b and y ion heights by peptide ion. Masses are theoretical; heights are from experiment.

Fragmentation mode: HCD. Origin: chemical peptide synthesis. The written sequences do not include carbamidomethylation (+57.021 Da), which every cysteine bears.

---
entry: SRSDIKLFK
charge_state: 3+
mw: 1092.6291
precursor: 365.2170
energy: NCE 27
msms:
  147.113: 110  # y1
  244.140: 20  # b2
  268.184: 40  # y4^2
  294.181: 120  # y2
  324.726: 410  # y5^2
  331.172: 10  # b3
  400.735: 60  # b7^2
  407.265: 260  # y3
  446.199: 999  # b4
  474.269: 30  # b8^2
  535.360: 230  # y4
  559.283: 130  # b5
  687.378: 60  # b6
  800.462: 10  # b7

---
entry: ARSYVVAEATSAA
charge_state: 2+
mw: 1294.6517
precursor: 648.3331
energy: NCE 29
msms:
  161.092: 370  # y2
  248.124: 180  # y3
  374.211: 230  # b7^2
  438.732: 749  # b8^2
  474.251: 500  # b9^2
  524.775: 290  # b10^2
  568.291: 100  # b11^2
  577.309: 310  # b5
  676.378: 599  # b6
  747.415: 629  # b7
  876.457: 999  # b8
  947.495: 699  # b9
  1048.542: 410  # b10
  1135.574: 290  # b11

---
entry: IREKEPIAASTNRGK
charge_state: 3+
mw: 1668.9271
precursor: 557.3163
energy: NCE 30
msms:
  328.690: 105  # b5^2
  331.683: 53  # y6^2
  367.201: 53  # y7^2
  377.216: 368  # b6^2
  402.720: 158  # y8^2
  433.758: 631  # b7^2
  469.277: 263  # b8^2
  474.278: 53  # y4
  504.795: 158  # b9^2
  507.788: 158  # y10^2
  527.330: 105  # b4
  548.311: 53  # b10^2
  575.326: 210  # y5
  656.373: 368  # b5
  662.358: 579  # y6
  733.395: 631  # y7
  804.432: 999  # y8
  866.509: 105  # b7
  917.516: 53  # y9

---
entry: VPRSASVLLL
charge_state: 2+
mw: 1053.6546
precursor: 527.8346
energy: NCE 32
msms:
  132.102: 70  # y1
  245.186: 200  # y2
  349.203: 30  # b7^2
  405.745: 40  # b8^2
  598.331: 120  # b6
  697.399: 529  # b7
  810.483: 999  # b8
  923.567: 130  # b9

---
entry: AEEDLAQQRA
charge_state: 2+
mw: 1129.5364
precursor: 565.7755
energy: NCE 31
msms:
  201.087: 649  # b2
  246.156: 90  # y2
  330.130: 80  # b3
  343.701: 10  # y6^2
  374.215: 220  # y3
  445.157: 180  # b4
  502.273: 519  # y4
  530.257: 80  # y9^2
  558.241: 50  # b5
  573.310: 999  # y5
  629.278: 30  # b6
  686.394: 450  # y6
  801.421: 549  # y7
  930.464: 739  # y8
  1041.496: 30  # b9
  1059.506: 20  # y9

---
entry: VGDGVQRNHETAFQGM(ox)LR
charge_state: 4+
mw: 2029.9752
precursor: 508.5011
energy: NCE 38
msms:
  157.097: 200  # b2
  175.119: 522  # y1
  272.124: 31  # b3
  288.203: 292  # y2
  329.146: 154  # b4
  419.716: 123  # y7^2
  435.238: 108  # y3
  482.241: 307  # b9^2
  492.260: 999  # y4
  546.763: 461  # b10^2
  597.286: 446  # b11^2
  603.290: 261  # y10^2
  620.318: 461  # y5
  632.805: 323  # b12^2
  706.339: 31  # b13^2
  767.387: 169  # y6
  826.417: 138  # b8
  838.424: 123  # y7
  939.472: 31  # y8
  963.476: 92  # b9
  1068.514: 31  # y9

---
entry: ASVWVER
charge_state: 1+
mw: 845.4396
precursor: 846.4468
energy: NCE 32
msms:
  159.076: 30  # b2
  175.119: 999  # y1
  258.145: 60  # b3
  304.162: 130  # y2
  403.230: 70  # y3
  444.224: 579  # b4
  543.293: 130  # b5
  589.309: 80  # y4
  672.335: 50  # b6
  688.378: 60  # y5

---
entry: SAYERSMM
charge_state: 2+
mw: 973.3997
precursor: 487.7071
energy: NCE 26
msms:
  150.058: 190  # y1
  159.076: 260  # b2
  281.099: 10  # y2
  322.140: 20  # b3
  347.661: 20  # b6^2
  408.673: 240  # y6^2
  444.191: 20  # y7^2
  524.232: 120  # y4
  607.283: 30  # b5
  653.275: 310  # y5
  694.315: 60  # b6
  816.338: 999  # y6
  825.356: 210  # b7
  887.375: 60  # y7

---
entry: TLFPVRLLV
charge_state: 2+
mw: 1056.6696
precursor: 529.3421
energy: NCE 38
msms:
  118.086: 30  # y1
  215.139: 350  # b2
  348.742: 180  # y6^2
  500.355: 50  # y4
  599.424: 130  # y5
  696.477: 999  # y6
  714.430: 10  # b6
  827.514: 10  # b7
  843.545: 460  # y7

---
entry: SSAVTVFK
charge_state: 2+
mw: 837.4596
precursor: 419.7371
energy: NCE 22
msms:
  147.113: 100  # y1
  175.071: 440  # b2
  246.108: 110  # b3
  294.181: 90  # y2
  297.186: 10  # y5^2
  332.705: 50  # y6^2
  345.177: 40  # b4
  376.221: 70  # y7^2
  393.250: 50  # y3
  446.225: 20  # b5
  494.297: 360  # y4
  593.366: 380  # y5
  664.403: 999  # y6
  751.435: 160  # y7

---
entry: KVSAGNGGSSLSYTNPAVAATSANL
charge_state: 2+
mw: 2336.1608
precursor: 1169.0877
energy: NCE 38
msms:
  132.102: 104  # y1
  228.171: 187  # b2
  246.145: 937  # y2
  315.203: 229  # b3
  317.182: 208  # y3
  505.262: 187  # y5
  523.267: 250  # b12^2
  557.304: 395  # b6
  614.326: 166  # b7
  655.323: 250  # b14^2
  671.347: 354  # b8
  712.344: 375  # b15^2
  758.379: 479  # b9
  760.871: 520  # b16^2
  796.389: 271  # b17^2
  845.411: 333  # b10
  958.495: 999  # b11
  1045.527: 812  # b12
  1046.519: 208  # b23^2
  1208.591: 333  # b13
  1309.638: 291  # b14
  1423.681: 708  # b15